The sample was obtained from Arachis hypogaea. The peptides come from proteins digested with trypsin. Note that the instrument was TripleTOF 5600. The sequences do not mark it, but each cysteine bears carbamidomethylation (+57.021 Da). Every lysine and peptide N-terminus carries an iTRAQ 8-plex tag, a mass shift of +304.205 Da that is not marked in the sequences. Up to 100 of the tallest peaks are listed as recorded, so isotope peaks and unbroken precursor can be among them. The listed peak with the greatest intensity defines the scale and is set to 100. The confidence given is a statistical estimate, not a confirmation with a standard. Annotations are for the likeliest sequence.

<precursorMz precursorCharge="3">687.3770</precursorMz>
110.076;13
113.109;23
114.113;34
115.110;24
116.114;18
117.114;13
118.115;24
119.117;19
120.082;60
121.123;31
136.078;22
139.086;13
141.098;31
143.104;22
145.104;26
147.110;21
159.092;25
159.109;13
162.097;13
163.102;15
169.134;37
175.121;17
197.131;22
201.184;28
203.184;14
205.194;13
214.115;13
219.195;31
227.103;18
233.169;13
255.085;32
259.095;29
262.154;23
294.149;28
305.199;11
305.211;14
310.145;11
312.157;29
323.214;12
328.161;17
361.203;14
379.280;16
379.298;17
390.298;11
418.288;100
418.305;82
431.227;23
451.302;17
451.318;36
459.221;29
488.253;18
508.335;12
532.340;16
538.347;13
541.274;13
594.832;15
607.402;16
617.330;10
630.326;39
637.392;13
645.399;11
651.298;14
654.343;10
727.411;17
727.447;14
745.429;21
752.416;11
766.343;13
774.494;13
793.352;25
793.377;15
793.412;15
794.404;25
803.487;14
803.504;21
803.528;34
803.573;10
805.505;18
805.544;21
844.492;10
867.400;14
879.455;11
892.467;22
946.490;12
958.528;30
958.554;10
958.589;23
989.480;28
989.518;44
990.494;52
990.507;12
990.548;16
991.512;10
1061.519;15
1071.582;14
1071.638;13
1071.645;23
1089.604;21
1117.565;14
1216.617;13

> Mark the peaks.
113.109 tag reporter; 114.113 tag reporter; 115.110 tag reporter; 116.114 tag reporter; 117.114 tag reporter; 118.115 tag reporter; 119.117 tag reporter; 136.078 immonium Y; 175.121 y1; 262.154 y2; 390.298 a1; 418.305 b1; 488.253 y4; 541.274 y5-H2O; 630.326 y6; 727.447 b4-H2O; 745.429 b4; 793.377 y7; 892.467 y8; 958.554 b6; 989.518 y9; 1071.638 b7; 1216.617 y11

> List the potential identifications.
IPETVNLPVYAAPESR
P(correct): 99%

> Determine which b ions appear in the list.
b1, b4, b6 and b7.

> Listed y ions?
y1, y2, y4, y6, y7, y8, y9 and y11.

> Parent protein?
Electron transfer flavoprotein-ubiquinone oxidoreductase (Ahy_A08g039039, A0A445BV27), residues 599 to 614 (other genes whose proteins hold it: 1).